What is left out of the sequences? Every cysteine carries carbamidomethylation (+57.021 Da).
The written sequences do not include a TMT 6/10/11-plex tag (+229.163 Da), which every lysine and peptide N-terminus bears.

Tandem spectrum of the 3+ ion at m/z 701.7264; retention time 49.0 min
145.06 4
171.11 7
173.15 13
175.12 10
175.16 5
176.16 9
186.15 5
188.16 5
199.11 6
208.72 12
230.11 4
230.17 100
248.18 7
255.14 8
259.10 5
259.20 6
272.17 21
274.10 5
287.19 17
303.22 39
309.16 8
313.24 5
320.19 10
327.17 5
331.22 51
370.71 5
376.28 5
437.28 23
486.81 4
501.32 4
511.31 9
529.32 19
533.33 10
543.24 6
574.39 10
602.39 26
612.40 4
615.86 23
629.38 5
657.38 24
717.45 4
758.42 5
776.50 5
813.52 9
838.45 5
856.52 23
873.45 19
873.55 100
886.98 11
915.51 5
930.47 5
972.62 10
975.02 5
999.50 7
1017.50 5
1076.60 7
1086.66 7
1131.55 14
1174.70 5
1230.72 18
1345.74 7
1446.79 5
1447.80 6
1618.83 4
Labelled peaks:
y1 +R 175.12
y2 +P 272.17
y4 +FK 776.50
y5 +P 873.55
y5²⁺ 437.28
y6 +V 972.62
y6²⁺ 486.81
y7 +N 1086.66
y9 +GS 1230.72
y9²⁺ 615.86
y10 +N(deam) 1345.74
y11 +T 1446.79
y13²⁺ +TQ 838.45
y14²⁺ +P 886.98
b1 +T 331.22
b3 +PT 529.32
b4 +Q 657.38
b5 +T 758.42
b6 +N(deam) 873.45
b7 +G 930.47
b8 +S 1017.50
b9 +N 1131.55
y2-NH3 255.14
y3-NH3 612.40
y5-NH3 856.52
b3-H2O 511.31
b8-H2O 999.50
a1 303.22
a3 501.32
a4 629.38
GS internal 145.06
PT-CO internal 171.11
PT internal 199.11
TQ internal 230.11
GSN internal 259.10
TN(deam)G internal 274.10
PTQ-H2O internal 309.16
PTQ internal 327.17
PTQTN(deam) internal 543.24
PFK internal 602.39
whole tag 230.17
y11+i 1447.80
Best hit: TPTQTN(deam)GSNVPFKPR (confident, 99%)
Elemental formula: C87[13C]8H153N23[15N]2O28 | Calculated mass: 2102.1526 Da | Precursor mass error: +2.3 ppm | Matched intensity: 80% | Cleavages seen: 13 of 14 | From protein: General transcription factor II-I (GTF2I, P78347) | Precursor neutral mass: 2102.157 Da

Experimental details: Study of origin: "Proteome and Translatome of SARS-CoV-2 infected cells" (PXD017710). The sample material stems from Homo sapiens. Recorded for this sample: run type: fraction series; material: cells; fraction: 6. Digestion protease: trypsin. Instrument: Q Exactive HF, HCD.